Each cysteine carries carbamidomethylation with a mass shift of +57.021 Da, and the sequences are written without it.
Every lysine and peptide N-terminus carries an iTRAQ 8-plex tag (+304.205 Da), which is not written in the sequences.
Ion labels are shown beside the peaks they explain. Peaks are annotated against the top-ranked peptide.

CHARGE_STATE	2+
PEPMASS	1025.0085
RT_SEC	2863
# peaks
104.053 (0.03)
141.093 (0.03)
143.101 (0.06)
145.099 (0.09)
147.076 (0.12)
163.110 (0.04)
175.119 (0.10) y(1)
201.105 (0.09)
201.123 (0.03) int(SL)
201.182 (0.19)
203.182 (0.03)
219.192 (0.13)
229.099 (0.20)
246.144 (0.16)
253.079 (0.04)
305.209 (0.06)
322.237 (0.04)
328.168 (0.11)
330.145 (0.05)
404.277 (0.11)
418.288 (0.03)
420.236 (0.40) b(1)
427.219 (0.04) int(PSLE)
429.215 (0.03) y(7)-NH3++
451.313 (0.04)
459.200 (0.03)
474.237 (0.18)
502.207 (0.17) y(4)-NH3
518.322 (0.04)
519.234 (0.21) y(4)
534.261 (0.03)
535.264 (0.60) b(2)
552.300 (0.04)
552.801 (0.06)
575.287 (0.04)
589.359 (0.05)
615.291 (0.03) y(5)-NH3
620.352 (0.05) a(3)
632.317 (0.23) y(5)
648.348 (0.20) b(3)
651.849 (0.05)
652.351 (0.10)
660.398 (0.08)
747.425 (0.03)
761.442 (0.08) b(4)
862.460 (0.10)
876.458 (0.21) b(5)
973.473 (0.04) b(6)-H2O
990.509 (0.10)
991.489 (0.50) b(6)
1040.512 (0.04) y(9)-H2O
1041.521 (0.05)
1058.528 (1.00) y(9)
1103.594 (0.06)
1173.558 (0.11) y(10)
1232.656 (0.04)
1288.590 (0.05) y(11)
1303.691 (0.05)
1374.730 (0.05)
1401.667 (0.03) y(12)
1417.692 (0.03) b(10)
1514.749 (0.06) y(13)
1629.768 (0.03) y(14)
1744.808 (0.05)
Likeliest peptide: DDLLDDPSLELPSCR
Posterior probability: 99%
PTMs: only the fixed ones
Elemental formula: C79[13C]7H141N22[15N]O32S
Monoisotopic mass: 2048.0039 Da
Error: -0.7 ppm
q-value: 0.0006
Source protein: Ubiquitin carboxyl-terminal hydrolase 7 (C7M84_001656, A0A3R7ML36)
Location: 731-745
Measured neutral mass: 2048.002 Da
Stretches of unproven order: P7-E10, P12-C14

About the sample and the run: The sample derives from Penaeus vannamei. The sample: material: hepatopancreas; treatment: white spot syndrome virus infection; time: 12 h post infection. Protease for the digest: trypsin. The instrument in this experiment was Q Exactive HF.